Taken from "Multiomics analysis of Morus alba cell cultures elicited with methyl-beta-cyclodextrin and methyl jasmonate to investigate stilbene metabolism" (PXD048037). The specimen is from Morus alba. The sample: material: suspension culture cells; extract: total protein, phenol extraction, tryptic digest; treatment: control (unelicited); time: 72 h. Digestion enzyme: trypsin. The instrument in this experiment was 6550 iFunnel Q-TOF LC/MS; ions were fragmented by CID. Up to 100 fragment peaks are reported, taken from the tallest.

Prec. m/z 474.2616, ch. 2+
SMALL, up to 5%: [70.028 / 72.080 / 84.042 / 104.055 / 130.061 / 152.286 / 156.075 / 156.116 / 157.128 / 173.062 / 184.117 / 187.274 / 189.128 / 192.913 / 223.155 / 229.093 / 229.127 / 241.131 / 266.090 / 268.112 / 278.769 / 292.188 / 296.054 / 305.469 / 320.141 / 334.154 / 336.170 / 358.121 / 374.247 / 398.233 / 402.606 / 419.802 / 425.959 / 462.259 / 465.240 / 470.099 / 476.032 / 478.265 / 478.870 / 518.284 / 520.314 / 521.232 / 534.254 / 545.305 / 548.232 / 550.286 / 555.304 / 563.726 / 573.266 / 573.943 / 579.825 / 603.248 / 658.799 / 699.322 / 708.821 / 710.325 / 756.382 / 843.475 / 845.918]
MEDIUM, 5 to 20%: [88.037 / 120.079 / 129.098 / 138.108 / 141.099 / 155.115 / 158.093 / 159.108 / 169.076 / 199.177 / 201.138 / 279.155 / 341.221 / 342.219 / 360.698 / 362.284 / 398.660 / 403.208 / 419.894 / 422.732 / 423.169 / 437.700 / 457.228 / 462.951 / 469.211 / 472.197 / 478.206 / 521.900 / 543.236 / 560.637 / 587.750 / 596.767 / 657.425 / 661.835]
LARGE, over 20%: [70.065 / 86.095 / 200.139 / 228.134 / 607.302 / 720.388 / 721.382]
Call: NILGFPMR (80%) / another sequence or form (20%)
Observed mass: 946.509 Da
Peak assignments: a2 (200.139) | b2 (228.134) | y6 (720.388) | y5 (607.302) | imm(P) (70.065) | imm(L/I) (86.095) | y1-NH3 (158.093) | b3 (341.221) | y3 (403.208) | imm(F) (120.079) | y6²⁺ (360.698) | y4 (550.286) | b7-NH3 (756.382) | b5 (545.305) | b4 (398.233) | imm(M) (104.055)